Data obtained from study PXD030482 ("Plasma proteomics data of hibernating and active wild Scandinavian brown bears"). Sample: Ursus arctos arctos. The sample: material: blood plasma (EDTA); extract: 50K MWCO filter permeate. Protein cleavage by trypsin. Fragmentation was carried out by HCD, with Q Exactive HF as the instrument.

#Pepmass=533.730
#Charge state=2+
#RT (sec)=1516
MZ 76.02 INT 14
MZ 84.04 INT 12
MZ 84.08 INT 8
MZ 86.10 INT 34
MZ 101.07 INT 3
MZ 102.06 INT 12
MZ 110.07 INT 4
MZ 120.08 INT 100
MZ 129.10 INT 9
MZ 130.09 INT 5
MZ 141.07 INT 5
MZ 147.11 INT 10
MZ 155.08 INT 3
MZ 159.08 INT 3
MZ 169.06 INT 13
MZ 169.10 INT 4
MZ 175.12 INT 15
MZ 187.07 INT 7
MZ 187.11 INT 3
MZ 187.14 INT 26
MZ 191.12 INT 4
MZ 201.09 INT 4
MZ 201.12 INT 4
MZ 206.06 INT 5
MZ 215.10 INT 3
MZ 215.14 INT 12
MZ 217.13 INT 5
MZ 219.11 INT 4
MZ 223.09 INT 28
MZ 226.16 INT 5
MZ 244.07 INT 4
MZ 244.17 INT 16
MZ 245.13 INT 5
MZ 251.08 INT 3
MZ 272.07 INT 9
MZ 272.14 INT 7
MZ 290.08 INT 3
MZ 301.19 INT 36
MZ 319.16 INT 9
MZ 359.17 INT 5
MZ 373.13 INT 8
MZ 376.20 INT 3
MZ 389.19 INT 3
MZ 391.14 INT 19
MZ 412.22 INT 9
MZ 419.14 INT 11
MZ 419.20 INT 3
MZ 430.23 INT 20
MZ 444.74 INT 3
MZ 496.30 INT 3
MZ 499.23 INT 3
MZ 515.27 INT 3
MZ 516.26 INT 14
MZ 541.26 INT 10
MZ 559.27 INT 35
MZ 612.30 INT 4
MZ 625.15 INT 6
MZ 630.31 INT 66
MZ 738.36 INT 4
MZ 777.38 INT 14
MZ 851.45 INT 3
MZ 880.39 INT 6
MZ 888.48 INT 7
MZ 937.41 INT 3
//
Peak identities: 147.11 y1 +K, 244.17 y2 +P, 301.19 y3 +G, 430.23 y4 +E, 559.27 y5 +E, 630.31 y6 +A, 777.38 y7 +F, 389.19 y7^2+, 880.39 y8 +C, 937.41 y9 +G, 187.07 b2 +EG, 290.08 b3 +C, 129.10 y1-18, 130.09 y1-17, 226.16 y2-18, 412.22 y4-18, 541.26 y5-18, 612.30 y6-18, 169.06 b2-18, 272.07 b3-18, 419.14 b4-18, 102.06 a1, 159.08 a2, 155.08 internal GP, 191.12 internal FA-28, 201.09 internal AE, 219.11 internal FA, 223.09 internal CF-28, 251.08 internal CF, 84.04 imm. E-18, 84.08 imm. K-17, 120.08 imm. F
Ranked matches:
1. EGCFAEEGPK | 0.99
Modifications: none
Monoisotopic mass: 1065.4437 Da
Explained intensity: 66%
Backbone bonds with an ion: 9 of 9
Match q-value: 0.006
Observed mass: 1065.445 Da
Order not shown by the fragments: none